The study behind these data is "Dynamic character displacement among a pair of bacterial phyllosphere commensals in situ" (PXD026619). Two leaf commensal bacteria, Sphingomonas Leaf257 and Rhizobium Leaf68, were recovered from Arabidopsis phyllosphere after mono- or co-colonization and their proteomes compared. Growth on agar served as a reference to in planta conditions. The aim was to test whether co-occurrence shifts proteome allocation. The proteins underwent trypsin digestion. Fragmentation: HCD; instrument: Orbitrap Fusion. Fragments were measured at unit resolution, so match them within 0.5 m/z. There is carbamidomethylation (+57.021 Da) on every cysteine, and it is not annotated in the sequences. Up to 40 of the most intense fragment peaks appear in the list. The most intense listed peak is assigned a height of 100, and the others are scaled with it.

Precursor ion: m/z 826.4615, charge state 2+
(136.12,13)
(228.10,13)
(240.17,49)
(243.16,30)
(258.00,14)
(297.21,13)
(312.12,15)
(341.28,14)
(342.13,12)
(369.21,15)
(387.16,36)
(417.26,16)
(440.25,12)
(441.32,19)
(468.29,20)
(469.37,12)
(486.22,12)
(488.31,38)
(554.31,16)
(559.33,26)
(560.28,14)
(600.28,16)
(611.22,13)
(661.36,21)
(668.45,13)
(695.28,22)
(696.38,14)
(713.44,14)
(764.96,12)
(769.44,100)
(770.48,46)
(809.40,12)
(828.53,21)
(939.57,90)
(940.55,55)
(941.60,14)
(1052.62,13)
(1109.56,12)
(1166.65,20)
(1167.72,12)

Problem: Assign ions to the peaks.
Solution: y3 417.26, y4 488.31, y5 559.33, y7 769.44, y9 939.57, y10 1052.62, y11 1109.56, y12 1166.65, b4 387.16, b5 486.22, b7 600.28, b8 713.44, y8-17 809.40, b3-18 240.17, b4-18 369.21, b5-18 468.29, y7 M+1 770.48, y9 M+1 940.55, y12 M+1 1167.72

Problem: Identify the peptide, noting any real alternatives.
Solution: GSLEVGGLLGPLAAQNR
Confidence: 99%

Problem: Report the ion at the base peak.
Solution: That peak, m/z 769.44, is y7: the last 7 residues (PLAAQNR), charge 1+.

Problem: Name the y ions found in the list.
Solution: y3, y4, y5, y7, y9, y10, y11 and y12.